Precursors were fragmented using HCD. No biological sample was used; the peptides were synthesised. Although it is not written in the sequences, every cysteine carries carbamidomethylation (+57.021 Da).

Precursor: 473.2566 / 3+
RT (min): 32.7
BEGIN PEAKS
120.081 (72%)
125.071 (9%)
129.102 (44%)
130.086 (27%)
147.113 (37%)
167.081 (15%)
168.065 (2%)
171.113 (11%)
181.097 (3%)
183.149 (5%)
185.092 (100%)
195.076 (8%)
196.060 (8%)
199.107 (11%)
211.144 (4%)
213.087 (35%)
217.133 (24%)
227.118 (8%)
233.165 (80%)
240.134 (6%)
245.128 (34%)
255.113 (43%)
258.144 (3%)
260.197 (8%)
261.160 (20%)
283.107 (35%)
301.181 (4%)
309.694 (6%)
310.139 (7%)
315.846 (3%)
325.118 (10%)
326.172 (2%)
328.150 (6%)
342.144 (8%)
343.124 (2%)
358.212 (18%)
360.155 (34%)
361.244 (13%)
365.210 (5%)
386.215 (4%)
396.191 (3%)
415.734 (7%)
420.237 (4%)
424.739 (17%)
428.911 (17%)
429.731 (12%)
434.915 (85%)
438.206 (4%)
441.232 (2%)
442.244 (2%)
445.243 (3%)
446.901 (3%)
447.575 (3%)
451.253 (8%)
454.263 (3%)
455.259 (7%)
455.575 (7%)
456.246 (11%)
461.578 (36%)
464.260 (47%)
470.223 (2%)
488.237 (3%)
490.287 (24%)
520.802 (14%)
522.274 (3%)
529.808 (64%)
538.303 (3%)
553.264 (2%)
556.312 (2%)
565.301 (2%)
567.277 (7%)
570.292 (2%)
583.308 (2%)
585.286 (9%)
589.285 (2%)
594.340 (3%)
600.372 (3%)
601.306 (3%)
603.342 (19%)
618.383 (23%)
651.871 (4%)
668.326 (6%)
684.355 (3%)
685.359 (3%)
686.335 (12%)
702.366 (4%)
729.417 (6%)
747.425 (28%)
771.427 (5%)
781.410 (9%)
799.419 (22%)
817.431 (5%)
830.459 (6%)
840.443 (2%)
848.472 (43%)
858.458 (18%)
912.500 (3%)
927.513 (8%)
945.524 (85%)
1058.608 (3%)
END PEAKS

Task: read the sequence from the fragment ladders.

In neutral form, the 3+ precursor at m/z 473.2566 has a mass of 1416.748 Da.

y ions read from the C-terminal end; the starting point is water plus a proton (19.018):
y1 147.113: +128.095 = K
y2 260.197: +113.084 = L/I
y3 361.244: +101.047 = T
y4 490.287: +129.043 = E
y5 618.383: +128.096 = K
y6 747.425: +129.042 = E
y7 848.472: +101.047 = T
y8 945.524: +97.052 = P
y9 1058.608: +113.084 = L/I
Last y -> MH+ (whole peptide): 359.15 = a stretch that the mass alone does not identify

b series, N-terminal end first, starting from the mass of a proton (1.007):
b2 213.087: +212.080 = perhaps D + P (order unknown)
b3 360.155: +147.068 = F
b5 570.292: +210.137 = perhaps L/I + P (order unknown)

Result: (212.080 Da)FLPTEKETLK, incomplete where a mass is shown. L is written for L/I.

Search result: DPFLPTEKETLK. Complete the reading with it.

212.080 Da is DP, whose residues add up to 212.080.
Whole peptide: calculated 1416.750 Da, measured 1416.748.

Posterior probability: 0.99
Marked peaks: 185.092 [a2] | 945.524 [y8] | 434.915 [y11^3] | 233.165 [int(FL-28)] | 120.081 [imm. F] | 529.808 [y9^2] | 464.260 [y8-18^2] | 129.102 [y1-18] | 848.472 [y7] | 147.113 [y1] | 213.087 [b2] | 360.155 [b3] | 245.128 [int(PF)] | 747.425 [y6] | 130.086 [y1-17] | 490.287 [y4] | 217.133 [int(PF-28)] | 618.383 [y5] | 261.160 [int(FL)] | 603.342 [y10^2] | 358.212 [int(PFL)] | 424.739 [y7^2] | 520.802 [y9-18^2] | 361.244 [y3] | 686.335 [int(PTEKET)] | 199.107 [int(PT)] | 171.113 [int(PT-28)] | 456.246 [int(PTEK)] | 585.286 [int(PTEKE)] | 195.076 [b2-18] | 260.197 [y2] | 927.513 [y8-18] | 342.144 [b3-18] | 415.734 [y7-18^2] | 310.139 [int(PTE-18)] | 328.150 [int(PTE)] | 240.134 [int(EK-18)] | 830.459 [y7-18] | 729.417 [y6-18] | 309.694 [y5^2] | 183.149 [int(LP-28)] | 365.210 [y6-18^2] | 301.181 [y5-17^2] | 211.144 [int(LP)] | 651.871 [y11^2] | 181.097 [int(PT-18)] | 258.144 [int(EK)] | 685.359 [int(PFLPTE)] | 600.372 [y5-18] | 1058.608 [y9] | 594.340 [y10-18^2] | 488.237 [int(TEKE)] | 556.312 [int(PFLPT)] | 441.232 [int(LPTE)] | 570.292 [b5]